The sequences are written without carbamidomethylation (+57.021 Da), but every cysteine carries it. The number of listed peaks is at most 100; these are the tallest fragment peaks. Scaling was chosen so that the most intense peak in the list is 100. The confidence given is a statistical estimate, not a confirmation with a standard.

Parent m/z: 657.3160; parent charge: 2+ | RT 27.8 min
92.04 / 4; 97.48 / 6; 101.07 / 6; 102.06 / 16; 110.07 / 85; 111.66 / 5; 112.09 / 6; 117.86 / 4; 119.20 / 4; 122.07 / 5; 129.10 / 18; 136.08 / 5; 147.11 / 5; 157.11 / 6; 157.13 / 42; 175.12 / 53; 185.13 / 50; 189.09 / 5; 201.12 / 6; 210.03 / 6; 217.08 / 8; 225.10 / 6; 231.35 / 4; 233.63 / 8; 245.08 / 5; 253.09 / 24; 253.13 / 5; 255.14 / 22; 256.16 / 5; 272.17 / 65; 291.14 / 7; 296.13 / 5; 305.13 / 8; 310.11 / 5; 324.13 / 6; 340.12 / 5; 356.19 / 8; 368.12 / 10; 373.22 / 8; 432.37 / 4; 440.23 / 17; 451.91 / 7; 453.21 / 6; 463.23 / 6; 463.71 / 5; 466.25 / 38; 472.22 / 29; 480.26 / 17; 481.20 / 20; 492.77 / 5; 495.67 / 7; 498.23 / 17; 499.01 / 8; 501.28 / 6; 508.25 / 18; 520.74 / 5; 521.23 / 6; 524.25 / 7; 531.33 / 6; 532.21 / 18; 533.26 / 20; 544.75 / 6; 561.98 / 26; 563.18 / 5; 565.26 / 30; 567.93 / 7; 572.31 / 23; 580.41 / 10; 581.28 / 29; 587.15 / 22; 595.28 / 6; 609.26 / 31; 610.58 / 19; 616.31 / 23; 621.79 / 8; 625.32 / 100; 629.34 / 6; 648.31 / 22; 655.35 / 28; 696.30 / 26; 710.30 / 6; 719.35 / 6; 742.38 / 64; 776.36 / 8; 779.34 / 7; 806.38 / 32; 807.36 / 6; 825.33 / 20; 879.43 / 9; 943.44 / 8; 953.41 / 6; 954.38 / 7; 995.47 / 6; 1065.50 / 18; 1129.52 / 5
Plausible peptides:
1) ALADHSM[Oxidation]AQTPR | secure
PTMs: oxidation on M7
Elemental formula: C53H88N18O19S
Monoisotopic mass: 1312.6194 Da
Error: -1.5 ppm
Bonds covered: 11 of 11
Protein: Signal recognition particle receptor subunit alpha (Srpra, Q9DBG7)
Position in protein: 567-578
Stretches of unproven order: none
Fragment assignments:
y(1) +R	175.12
y(2) +P	272.17
y(3) +T	373.22
y(4) +Q	501.28
y(5) +A	572.31
y(6) +M[Oxidation]	719.35
y(7) +S	806.38
y(8) +H	943.44
y(8)²⁺	472.22
y(10) +AD	1129.52
y(10)²⁺	565.26
y(11)²⁺ +L	621.79
b(2) +AL	185.13
b(3) +A	256.16
b(5) +DH	508.25
b(6) +S	595.28
y(1)-H2O	157.11
y(2)-NH3	255.14
y(3)-NH3	356.19
y(6)-CH4SO	655.35
y(7)-CH4SO	742.38
y(8)-CH4SO	879.43
y(8)-CH4SO²⁺	440.23
y(8)-H2O²⁺	463.23
y(8)-NH3²⁺	463.71
y(9)-H2O²⁺	520.74
y(10)-CH4SO	1065.50
y(10)-CH4SO²⁺	533.26
a(2)	157.13
a(5)	480.26
precursor-CH4SO²⁺	625.32
precursor-H2O²⁺	648.31
int. ADH	324.13
int. DHS	340.12
immonium Q	101.07
immonium H	110.07
immonium R-NH3	112.09
Likely interfering peptide: HDDLQTDESSM[Oxidation]DDGHPR (3+), giving b(2) 253.09, b(3) 368.12, y(4) 466.25, b(4) 481.20, y(5) 581.28, b(5) 609.26, y(6) 696.30, b(6) 710.30, b(7) 825.33, b(8) 954.38

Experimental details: The sample derives from Mus musculus. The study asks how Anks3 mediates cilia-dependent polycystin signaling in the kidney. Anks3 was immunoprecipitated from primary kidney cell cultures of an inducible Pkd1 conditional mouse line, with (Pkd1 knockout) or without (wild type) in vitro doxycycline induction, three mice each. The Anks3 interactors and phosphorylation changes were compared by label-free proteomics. Sample conditions: strain: Pkd1 flox/flox; Pax8rtTA; TetOCre; material: primary kidney cell culture; extract: anti-Anks3 immunoprecipitate, 75 kDa gel band. Digested with trypsin. Mass spectrometer: Q Exactive Plus.